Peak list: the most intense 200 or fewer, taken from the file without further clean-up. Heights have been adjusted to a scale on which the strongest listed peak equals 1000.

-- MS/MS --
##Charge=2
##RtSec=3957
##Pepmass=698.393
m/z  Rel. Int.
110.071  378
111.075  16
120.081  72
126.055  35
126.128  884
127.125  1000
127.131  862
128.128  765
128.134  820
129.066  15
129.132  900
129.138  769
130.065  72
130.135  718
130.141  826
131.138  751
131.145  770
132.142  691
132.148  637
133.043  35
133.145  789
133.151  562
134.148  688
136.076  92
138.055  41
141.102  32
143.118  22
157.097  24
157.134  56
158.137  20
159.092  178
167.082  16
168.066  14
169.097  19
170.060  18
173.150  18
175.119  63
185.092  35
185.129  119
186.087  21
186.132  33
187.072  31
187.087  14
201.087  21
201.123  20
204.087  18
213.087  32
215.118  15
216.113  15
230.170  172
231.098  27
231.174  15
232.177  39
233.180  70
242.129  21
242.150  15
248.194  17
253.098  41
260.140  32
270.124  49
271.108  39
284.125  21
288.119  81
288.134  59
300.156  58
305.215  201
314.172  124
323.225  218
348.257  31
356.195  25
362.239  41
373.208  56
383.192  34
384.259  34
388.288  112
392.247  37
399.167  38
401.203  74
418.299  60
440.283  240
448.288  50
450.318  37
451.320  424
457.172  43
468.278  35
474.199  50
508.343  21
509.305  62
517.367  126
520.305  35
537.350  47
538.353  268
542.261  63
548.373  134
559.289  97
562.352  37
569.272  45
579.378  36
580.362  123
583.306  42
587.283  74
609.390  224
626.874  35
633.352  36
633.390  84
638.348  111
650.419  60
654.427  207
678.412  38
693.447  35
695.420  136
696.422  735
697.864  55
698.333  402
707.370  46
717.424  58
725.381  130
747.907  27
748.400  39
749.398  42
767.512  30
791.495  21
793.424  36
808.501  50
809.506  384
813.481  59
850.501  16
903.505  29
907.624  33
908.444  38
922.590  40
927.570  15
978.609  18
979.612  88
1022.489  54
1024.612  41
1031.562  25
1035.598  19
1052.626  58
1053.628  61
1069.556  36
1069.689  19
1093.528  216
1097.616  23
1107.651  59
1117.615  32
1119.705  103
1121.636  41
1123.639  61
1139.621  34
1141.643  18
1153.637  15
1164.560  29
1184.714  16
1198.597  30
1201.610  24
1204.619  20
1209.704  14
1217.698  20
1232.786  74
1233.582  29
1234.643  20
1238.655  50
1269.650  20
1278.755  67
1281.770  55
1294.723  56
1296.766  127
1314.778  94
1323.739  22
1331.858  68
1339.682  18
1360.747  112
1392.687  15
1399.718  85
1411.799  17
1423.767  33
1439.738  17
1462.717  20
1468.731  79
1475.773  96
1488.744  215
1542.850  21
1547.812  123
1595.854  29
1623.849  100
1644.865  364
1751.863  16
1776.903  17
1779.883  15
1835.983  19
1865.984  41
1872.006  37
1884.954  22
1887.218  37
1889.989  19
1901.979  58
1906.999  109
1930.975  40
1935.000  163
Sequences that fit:
  WTEGLISASK[TMTpro]	0.99
Modifications: a TMTpro tag on K10; Monoisotopic mass: 1394.7730 Da; Share of listed intensity explained: 63%; Backbone bonds with an ion: 9 of 9; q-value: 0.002
Fragment annotation: tag reporter at 127.13 | tag reporter at 129.13 | tag reporter at 126.13 | tag reporter at 127.13 | tag reporter at 130.14 | tag reporter at 128.13 | tag reporter at 133.15 | tag reporter at 131.15 | tag reporter at 129.14 | tag reporter at 128.13 | tag reporter at 131.14 | y4 at 696.42 | tag reporter at 130.14 | tag reporter at 132.14 | tag reporter at 134.15 | tag reporter at 132.15 | tag reporter at 133.15 | y1 at 451.32 | y5 at 809.51 | y2 at 538.35 | y3 at 609.39 | tag ion at 305.22 | imm W at 159.09 | a5 at 559.29 | y7 at 979.61 | TEG internal at 288.12 | b5 at 587.28 | TEGL internal at 401.20 | b2 at 288.13 | EGL internal at 300.16 | b4 at 474.20 | b2-H2O at 270.12 | b5-H2O at 569.27 | y6 at 922.59 | y4-H2O at 678.41 | b3-H2O at 399.17 | a2 at 260.14 | y5-H2O at 791.50 | y9 at 1209.70

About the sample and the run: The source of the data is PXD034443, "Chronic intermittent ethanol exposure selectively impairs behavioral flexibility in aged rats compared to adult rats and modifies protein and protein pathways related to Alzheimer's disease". Sample source (organism): Rattus norvegicus. Sample conditions: material: hippocampus; time: young adult (8 weeks old at start); tmt mix: ethanol gavage and water gavage rats; fraction: 2. The peptides result from digestion with trypsin. The peptides were measured on Q Exactive HF.